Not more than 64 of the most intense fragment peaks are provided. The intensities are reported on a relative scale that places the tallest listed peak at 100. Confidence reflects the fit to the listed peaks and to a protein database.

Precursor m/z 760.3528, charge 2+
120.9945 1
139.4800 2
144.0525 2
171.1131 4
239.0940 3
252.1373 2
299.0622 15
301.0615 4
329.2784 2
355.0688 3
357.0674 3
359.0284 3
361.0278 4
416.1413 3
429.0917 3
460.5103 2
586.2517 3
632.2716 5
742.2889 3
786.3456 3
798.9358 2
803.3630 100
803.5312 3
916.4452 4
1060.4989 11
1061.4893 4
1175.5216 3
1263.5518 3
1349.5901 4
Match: VASSDGSIPGNSSGER
Confidence: 90%
Molecular formula: C59H98N20O27 | Calculated monoisotopic mass: 1518.6910 Da | Error: +0.0 ppm | Cleavages seen: 5 of 15 | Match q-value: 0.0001 | Residues whose order the peaks leave open: V1-A2, G6-S7, P9-R16
Matched peaks: y8 at 803.36, y9 at 916.45, y11 at 1060.50, y12 at 1175.52, y14 at 1349.59, b2 at 171.11

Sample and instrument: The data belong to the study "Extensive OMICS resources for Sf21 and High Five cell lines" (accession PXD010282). Species in the dataset: Spodoptera frugiperda and Trichoplusia ni. Sample conditions: strain: High Five; material: cells; extract: tryptic peptides, high pH reversed-phase prefractionated; method: MaxQuant Andromeda peak list, HCD FTMS. Enzyme used for proteolysis: trypsin. Multiply charged fragments may be listed at their singly charged m/z, since the data were charge-deconvoluted.